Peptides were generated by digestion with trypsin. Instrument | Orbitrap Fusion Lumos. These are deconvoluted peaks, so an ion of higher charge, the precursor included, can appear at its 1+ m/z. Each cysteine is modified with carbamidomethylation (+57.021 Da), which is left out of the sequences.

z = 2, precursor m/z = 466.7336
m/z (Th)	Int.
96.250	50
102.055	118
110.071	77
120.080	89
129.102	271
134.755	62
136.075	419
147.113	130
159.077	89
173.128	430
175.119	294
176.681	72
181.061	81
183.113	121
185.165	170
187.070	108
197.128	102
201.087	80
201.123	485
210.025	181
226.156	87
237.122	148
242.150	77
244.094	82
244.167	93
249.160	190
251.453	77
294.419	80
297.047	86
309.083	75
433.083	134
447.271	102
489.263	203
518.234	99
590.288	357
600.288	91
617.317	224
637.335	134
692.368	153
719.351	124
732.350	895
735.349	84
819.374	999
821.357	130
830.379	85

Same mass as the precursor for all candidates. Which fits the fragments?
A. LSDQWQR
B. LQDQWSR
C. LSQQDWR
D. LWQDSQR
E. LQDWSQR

Option A: LSDQWQR. b and y ions matched: 6 for A, 3 for B, 4 for C, 2 for D and 3 for E.

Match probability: 98%
Fragment assignments:
- y(6), 819.374
- y(5), 732.350
- b(2), 201.123
- a(2), 173.128
- y(1), 175.119
- y(4), 617.317
- y(3), 489.263
- b(2)-18, 183.113
- y(4)-17, 600.288
- internal DQ, 244.094